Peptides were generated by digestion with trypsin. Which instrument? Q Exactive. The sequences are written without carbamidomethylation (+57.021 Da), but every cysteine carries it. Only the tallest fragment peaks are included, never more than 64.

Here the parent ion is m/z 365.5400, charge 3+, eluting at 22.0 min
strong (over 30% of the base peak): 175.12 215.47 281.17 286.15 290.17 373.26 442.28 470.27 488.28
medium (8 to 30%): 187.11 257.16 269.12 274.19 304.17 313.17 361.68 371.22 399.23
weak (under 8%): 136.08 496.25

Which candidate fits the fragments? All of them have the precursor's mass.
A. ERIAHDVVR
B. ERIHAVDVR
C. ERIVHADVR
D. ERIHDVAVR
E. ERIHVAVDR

ERIAHDVVR, labeled A. Ion matches (b and y): 10 for A, 6 for B, 4 for C, 4 for D and 3 for E.

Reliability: very strong, 99%
Fragment matches: 175.12 y1, 257.16 y2-17, 269.12 b2-17, 274.19 y2, 286.15 b2, 304.17 b5(2+), 313.17 y5(2+), 361.68 b6(2+), 373.26 y3, 399.23 b3, 442.28 a4, 470.27 b4, 488.28 y4